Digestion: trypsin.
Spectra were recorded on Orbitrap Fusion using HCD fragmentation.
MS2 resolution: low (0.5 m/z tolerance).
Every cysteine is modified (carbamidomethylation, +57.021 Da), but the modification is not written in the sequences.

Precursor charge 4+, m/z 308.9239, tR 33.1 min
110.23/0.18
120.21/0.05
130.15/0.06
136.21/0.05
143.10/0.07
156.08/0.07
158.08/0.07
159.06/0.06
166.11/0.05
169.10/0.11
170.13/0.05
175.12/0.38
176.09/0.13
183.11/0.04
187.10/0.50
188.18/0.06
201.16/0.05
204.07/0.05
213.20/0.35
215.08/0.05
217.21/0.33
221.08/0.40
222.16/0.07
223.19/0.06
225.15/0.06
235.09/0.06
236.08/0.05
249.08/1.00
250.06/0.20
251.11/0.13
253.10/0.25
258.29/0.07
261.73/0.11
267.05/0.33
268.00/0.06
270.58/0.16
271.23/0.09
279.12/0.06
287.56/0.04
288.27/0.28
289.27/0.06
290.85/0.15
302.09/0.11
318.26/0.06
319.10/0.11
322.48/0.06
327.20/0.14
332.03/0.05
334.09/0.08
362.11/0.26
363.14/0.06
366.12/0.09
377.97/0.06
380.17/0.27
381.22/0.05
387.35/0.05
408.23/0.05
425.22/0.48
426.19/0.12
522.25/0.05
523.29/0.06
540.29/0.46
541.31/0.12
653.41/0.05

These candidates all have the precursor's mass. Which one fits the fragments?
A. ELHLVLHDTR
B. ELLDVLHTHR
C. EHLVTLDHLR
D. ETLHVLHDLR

C: EHLVTLDHLR. The b and y ion matches total 2 for A, 3 for B, 13 for C and 8 for D.

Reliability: 0.99
What each peak is:
249.08: b2-H2O
425.22: y3
540.29: y4
175.12: y1
213.20: y3++
267.05: b2
288.27: y2
380.17: b3
362.11: b3-H2O
290.85: b5++
327.20: y5++
426.19: y3 isotope
541.31: y4 isotope
158.08: y1-NH3
523.29: y4-NH3
363.14: b3-H2O isotope
381.22: b3 isotope
653.41: y5
522.25: y4-H2O
408.23: y3-NH3